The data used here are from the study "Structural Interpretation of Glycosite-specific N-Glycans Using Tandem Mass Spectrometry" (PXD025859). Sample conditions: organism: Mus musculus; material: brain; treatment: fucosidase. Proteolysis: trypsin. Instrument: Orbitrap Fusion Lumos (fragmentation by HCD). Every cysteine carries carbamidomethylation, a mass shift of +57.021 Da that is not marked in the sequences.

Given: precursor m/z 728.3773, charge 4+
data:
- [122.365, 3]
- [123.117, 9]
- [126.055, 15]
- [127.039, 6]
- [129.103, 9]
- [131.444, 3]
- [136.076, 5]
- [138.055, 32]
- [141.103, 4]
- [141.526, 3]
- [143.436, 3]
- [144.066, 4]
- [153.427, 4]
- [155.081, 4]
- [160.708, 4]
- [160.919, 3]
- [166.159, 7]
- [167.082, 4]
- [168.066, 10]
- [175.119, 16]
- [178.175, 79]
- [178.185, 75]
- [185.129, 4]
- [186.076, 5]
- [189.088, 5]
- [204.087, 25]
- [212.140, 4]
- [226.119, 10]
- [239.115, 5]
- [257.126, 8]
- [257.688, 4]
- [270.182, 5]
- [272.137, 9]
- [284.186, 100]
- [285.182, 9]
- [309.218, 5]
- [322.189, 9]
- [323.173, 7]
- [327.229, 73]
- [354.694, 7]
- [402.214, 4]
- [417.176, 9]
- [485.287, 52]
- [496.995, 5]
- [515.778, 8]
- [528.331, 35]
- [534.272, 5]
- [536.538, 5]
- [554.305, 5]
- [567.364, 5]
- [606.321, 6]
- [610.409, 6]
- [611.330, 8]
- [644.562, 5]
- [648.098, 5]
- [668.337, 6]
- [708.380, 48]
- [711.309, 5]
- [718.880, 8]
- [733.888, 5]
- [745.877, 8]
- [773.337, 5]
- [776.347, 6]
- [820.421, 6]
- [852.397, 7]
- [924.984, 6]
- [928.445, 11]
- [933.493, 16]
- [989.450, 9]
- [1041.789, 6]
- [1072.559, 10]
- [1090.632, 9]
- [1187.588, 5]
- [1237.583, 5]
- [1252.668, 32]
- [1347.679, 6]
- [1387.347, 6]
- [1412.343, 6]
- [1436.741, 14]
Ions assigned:
175.12,y(1)
189.09,b(2)
354.69,y(7)^2
515.78,y(10)^2
554.31,y(5)
611.33,y(6)
708.38,y(7)
933.49,y(9)
1072.56,y(21)^2
1347.68,b(13)
Peptide call: TSQQPAGPPAQQRPPPQGGPPQPGPGPQR (strong)
Modifications: none
Formula: C125H196N42O39
Monoisotopic mass: 2909.4645 Da
Error: +5.4 ppm
Share of listed intensity explained: 13%
Cleavages seen: 9 of 28
Observed mass: 2909.480 Da